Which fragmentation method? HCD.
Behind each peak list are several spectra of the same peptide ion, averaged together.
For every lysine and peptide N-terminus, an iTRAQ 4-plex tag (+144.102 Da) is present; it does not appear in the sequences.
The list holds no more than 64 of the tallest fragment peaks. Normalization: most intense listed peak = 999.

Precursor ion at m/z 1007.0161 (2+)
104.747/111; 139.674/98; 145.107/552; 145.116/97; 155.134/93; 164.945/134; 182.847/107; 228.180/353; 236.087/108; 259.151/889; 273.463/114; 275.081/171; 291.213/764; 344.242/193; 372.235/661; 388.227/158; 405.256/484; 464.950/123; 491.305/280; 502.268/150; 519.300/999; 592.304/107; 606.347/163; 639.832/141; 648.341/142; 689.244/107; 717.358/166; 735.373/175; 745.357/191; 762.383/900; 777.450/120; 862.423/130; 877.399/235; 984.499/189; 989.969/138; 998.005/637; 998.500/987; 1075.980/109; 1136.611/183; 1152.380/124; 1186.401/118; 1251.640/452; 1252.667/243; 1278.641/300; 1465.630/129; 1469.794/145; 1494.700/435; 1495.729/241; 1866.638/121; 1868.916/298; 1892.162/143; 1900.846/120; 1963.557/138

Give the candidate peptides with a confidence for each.
NLFSEKEDNENNK
Confidence in the match: 99%

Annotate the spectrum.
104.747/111 ?; 139.674/98 ?; 145.107/552 intact tag; 145.116/97 ?; 155.134/93 ?; 164.945/134 ?; 182.847/107 ?; 228.180/353 ?; 236.087/108 ?; 259.151/889 b1; 273.463/114 ?; 275.081/171 ?; 291.213/764 y1; 344.242/193 a2; 372.235/661 b2; 388.227/158 y2-NH3; 405.256/484 y2; 464.950/123 ?; 491.305/280 a3; 502.268/150 ?; 519.300/999 b3; 592.304/107 ?; 606.347/163 ?; 639.832/141 y8++; 648.341/142 y4; 689.244/107 ?; 717.358/166 b5-H2O; 735.373/175 b5; 745.357/191 y5-NH3; 762.383/900 y5; 777.450/120 ?; 862.423/130 ?; 877.399/235 ?; 984.499/189 ?; 989.969/138 ?; 998.005/637 precursor-H2O++; 998.500/987 precursor-NH3++; 1075.980/109 ?; 1136.611/183 b7; 1152.380/124 ?; 1186.401/118 ?; 1251.640/452 b8; 1252.667/243 ?; 1278.641/300 y8; 1465.630/129 ?; 1469.794/145 ?; 1494.700/435 ?; 1495.729/241 ?; 1866.638/121 ?; 1868.916/298 ?; 1892.162/143 ?; 1900.846/120 ?; 1963.557/138 ?

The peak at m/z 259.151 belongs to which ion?
The peak at m/z 259.151 comes from b1, that is, the first residue (N), charge 1+.

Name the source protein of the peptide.
Serine-repeat antigen protein 5 (SERA5, Q9TY95), residues 863 to 875.

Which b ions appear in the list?
b1, b2, b3, b5, b7 and b8.